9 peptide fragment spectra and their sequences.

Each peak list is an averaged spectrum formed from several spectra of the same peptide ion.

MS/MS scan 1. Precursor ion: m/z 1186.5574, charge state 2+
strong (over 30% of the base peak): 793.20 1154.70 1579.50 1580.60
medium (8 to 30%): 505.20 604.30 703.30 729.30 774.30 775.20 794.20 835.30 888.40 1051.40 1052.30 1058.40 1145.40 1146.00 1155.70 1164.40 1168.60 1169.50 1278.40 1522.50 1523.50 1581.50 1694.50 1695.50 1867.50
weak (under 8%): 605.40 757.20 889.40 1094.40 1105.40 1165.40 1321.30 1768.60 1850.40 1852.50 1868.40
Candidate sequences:
1) PSTSM[+15.9949]SADGPFNLYNAVVTAADK - high
Molecular formula: C102H158N26O37S
Protein's organism: Escherichia coli
Peaks accounted for: 1579.50: y15 | 793.20: b8 | 1580.60: y15 isotope | 604.30: y6 | 1051.40: y10 | 505.20: y5 | 1694.50: y16 | 794.20: b8 isotope | 888.40: y9 | 1164.40: y11 | 1522.50: y14 | 775.20: b8-H2O | 1695.50: y16 isotope | 1278.40: y12 | 1052.30: y10 isotope | 1523.50: y14 isotope | 703.30: y7 | 774.30: y8 | 1867.50: b18 | 1768.60: b17 | 1868.40: b18 isotope | 1321.30: b13 | 1852.50: y18 | 605.40: y6 isotope | 757.20: y8-NH3 | 1165.40: y11 isotope | 889.40: y9 isotope

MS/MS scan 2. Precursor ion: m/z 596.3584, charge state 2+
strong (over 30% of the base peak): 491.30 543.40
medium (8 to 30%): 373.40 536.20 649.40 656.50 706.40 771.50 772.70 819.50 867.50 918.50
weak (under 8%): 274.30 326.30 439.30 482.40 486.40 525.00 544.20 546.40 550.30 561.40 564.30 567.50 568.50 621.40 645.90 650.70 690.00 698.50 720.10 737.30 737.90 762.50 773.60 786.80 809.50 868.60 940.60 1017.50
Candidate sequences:
1) Q[-17.0265]VPLDLGLVVR - high
Molecular formula: C55H94N14O15
Protein's organism: Escherichia coli
Peaks accounted for: 491.30: y9++ | 543.40: y5 | 649.40: b6 | 536.20: b5 | 918.50: b9 | 819.50: b8 | 867.50: y8-NH3 | 771.50: y7 | 373.40: y3 | 656.50: y6 | 706.40: b7 | 868.60: y8-NH3 isotope | 1017.50: b10 | 274.30: y2 | 486.40: y4 | 621.40: a6

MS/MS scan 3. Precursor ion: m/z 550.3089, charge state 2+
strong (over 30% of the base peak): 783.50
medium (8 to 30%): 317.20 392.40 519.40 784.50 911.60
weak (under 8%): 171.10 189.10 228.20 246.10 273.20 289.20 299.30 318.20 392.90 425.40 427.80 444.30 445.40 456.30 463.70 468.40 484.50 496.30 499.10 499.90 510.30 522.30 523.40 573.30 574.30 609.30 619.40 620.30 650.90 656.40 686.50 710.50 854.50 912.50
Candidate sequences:
1) TSGAPLEGLVR - high
Molecular formula: C47H82N14O16
Protein's organism: Escherichia coli
Peaks accounted for: 783.50: y7 | 784.50: y7 isotope | 317.20: b4 | 911.60: y9 | 392.40: y7++ | 228.20: b3-H2O | 912.50: y9 isotope | 444.30: y4 | 573.30: y5 | 289.20: a4 | 299.30: b4-H2O | 246.10: b3 | 854.50: y8 | 189.10: b2 | 686.50: y6 | 427.80: y8++ | 574.30: y5 isotope | 445.40: y4 isotope

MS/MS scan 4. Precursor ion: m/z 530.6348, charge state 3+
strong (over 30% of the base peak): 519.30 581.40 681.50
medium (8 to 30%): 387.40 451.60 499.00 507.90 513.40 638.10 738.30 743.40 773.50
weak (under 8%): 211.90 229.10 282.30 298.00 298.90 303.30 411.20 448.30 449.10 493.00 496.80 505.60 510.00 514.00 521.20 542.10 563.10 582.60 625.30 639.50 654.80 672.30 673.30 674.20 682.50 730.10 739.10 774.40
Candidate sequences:
1) NNSLFIKPLDSTLK - high
Molecular formula: C72H120N18O22
Protein's organism: Escherichia coli
Peaks accounted for: 681.50: y12++ | 581.40: y10++ | 638.10: y11++ | 773.50: y7 | 507.90: y9++ | 451.60: y8++ | 387.40: y7++ | 738.30: y13++ | 499.00: y9-H2O++ | 448.30: y4 | 229.10: b2 | 774.40: y7 isotope | 411.20: b4-H2O

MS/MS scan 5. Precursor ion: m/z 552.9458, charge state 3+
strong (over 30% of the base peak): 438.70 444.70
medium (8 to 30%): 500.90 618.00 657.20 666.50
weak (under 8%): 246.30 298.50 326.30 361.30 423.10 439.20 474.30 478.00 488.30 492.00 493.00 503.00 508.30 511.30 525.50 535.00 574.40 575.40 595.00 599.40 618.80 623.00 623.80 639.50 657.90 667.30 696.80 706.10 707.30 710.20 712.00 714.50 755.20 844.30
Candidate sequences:
1) Q[-17.0265]DVPSFRPGDTVEVK - high
Molecular formula: C73H113N19O25
Protein's organism: Escherichia coli
Peaks accounted for: 444.70: y12+++ | 438.70: y12-H2O+++ | 666.50: y12++ | 618.00: y11++ | 657.20: b6 | 500.90: y9++ | 574.40: y10++ | 474.30: y4 | 326.30: b3

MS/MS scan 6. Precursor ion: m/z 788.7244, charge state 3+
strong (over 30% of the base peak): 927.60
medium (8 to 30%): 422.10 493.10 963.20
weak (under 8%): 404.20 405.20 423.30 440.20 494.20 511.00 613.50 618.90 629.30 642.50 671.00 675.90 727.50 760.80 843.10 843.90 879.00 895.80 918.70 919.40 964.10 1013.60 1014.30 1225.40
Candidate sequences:
1) Q[-17.0265]NLTAPATMIDWRPVVHEM[+15.9949]R - fairly high
Molecular formula: C103H162N30O30S2
Protein's organism: Escherichia coli
Peaks accounted for: 927.60: y15++ | 963.20: y16++ | 422.10: b4-H2O | 493.10: b5-H2O | 423.30: b4-H2O isotope | 843.90: y13++ | 727.50: y11++ | 494.20: b5-H2O isotope

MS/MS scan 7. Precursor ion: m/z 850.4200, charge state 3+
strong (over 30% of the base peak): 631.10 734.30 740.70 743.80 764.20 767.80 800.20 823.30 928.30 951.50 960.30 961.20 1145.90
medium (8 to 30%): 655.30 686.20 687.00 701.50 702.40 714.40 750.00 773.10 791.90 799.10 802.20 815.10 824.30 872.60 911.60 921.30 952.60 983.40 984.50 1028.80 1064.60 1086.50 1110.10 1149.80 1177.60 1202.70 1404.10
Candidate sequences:
1) TNYDHPSAM[+15.9949]DHSLLLEHLQALK - high
Molecular formula: C111H173N31O36S
Protein's organism: Escherichia coli
Peaks accounted for: 960.30: y17++ | 951.50: y8 | 764.20: b20+++ | 631.10: b5 | 800.20: b14++ | 1145.90: b20++ | 740.70: b19+++ | 743.80: b13++ | 687.00: b12++ | 911.60: y16++ | 1064.60: y9 | 1028.80: y18++ | 701.50: y12++ | 1086.50: y19++ | 921.30: b16++ | 952.60: y8 isotope | 686.20: y18+++ | 815.10: b7 | 750.00: y13-H2O++ | 1110.10: b19++ | 1177.60: y10

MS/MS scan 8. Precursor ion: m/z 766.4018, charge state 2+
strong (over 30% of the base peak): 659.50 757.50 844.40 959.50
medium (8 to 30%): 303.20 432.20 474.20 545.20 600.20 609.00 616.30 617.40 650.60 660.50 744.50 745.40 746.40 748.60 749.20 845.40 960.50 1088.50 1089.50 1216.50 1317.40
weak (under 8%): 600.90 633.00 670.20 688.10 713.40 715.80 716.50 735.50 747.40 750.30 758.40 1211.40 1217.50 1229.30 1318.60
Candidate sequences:
1) TLTQEDVEALEKR - high
Molecular formula: C64H110N18O25
Protein's organism: Escherichia coli
Peaks accounted for: 659.50: y11++ | 844.40: y7 | 959.50: y8 | 757.50: p-H2O++ | 745.40: y6 | 616.30: y5 | 1088.50: y9 | 303.20: y2 | 960.50: y8 isotope | 1089.50: y9 isotope | 845.40: y7 isotope | 432.20: y3 | 545.20: y4 or a5 | 609.00: y10++ | 746.40: y6 isotope | 1216.50: y10 | 617.40: y5 isotope | 715.80: y12++ | 1217.50: y10 isotope | 670.20: b6-H2O | 1211.40: b11-H2O

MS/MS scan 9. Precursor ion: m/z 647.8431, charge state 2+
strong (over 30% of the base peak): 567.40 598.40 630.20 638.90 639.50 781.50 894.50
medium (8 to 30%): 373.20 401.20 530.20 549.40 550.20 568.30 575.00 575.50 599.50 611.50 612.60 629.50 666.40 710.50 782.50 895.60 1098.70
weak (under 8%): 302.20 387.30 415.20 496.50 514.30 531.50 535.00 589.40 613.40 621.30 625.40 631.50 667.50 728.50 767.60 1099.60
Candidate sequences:
1) VPGFIDVPGHEK - high
Molecular formula: C60H91N15O17
Protein's organism: Escherichia coli
Peaks accounted for: 598.40: y11++ | 781.50: y7 | 638.90: p-H2O++ | 567.40: y5 | 894.50: y8 | 1098.70: y10 | 575.00: b11++ | 629.50: b6 | 666.40: y6 | 895.60: y8 isotope | 782.50: y7 isotope | 568.30: y5 isotope | 549.40: y5-H2O | 373.20: a4 | 710.50: b7-H2O | 401.20: b4 | 611.50: b6-H2O | 589.40: y11-H2O++ | 1099.60: y10 isotope | 514.30: b5 | 667.50: y6 isotope | 728.50: b7 | 496.50: b5-H2O

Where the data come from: Sample from Escherichia coli. The spectra were recorded with CID fragmentation. Low-resolution MS/MS; allow 0.5 m/z on fragment masses.